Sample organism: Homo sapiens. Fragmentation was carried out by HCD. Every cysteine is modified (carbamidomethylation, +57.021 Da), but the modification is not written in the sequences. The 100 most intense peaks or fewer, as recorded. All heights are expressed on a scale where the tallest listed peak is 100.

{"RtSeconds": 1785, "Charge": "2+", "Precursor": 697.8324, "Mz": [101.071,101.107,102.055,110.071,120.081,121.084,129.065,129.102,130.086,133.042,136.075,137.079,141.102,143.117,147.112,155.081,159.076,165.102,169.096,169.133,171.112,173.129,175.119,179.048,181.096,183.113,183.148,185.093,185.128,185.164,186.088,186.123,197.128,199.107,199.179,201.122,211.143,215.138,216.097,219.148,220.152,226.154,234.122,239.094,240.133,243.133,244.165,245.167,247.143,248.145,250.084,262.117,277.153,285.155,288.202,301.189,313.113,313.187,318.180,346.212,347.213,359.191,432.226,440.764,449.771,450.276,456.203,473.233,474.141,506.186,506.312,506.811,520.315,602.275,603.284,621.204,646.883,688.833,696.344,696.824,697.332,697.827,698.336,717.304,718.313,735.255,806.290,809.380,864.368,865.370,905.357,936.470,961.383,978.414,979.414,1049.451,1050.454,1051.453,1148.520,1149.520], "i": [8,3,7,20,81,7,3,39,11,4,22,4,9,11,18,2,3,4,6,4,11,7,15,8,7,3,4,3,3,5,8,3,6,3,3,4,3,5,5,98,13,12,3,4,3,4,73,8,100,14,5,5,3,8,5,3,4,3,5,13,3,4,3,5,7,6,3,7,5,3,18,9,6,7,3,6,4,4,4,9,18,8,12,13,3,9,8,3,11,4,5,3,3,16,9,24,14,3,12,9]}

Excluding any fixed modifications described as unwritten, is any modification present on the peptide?
None.

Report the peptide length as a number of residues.
12 residues long.

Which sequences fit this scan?
1. VFVANFDENDPK: 99%

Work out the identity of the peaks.
101.107  Imm-K
102.055  Imm-E
120.081  Imm-F
121.084  Imm-F iso1
129.102  y1-H2O+
130.086  y1-NH3+
143.117  VA-CO internal
147.112  y1+
171.112  VA internal
186.088  AN internal
219.148  a2+
220.152  a2+ iso1
226.154  y2-H2O+
234.122  NF-CO internal
244.165  y2+
245.167  y2+ iso1
247.143  b2+
248.145  b2+ iso1
262.117  NF internal
285.155  VAN internal
318.180  FVA internal
346.212  b3+
347.213  b3+ iso1
359.191  y3+
432.226  FVAN internal
456.203  y4-NH3+
473.233  y4+
506.186  NFDE internal
602.275  y5+
697.827  precursor++
717.304  y6+
718.313  y6+ iso1
864.368  y7+
865.370  y7+ iso1
961.383  y8-NH3+
978.414  y8+
979.414  y8+ iso1
1049.451  y9+
1050.454  y9+ iso1
1051.453  y9+ iso2
1148.520  y10+
1149.520  y10+ iso1

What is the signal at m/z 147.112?
m/z 147.112 is due to y1+, that is, the last residue (K), charge 1+.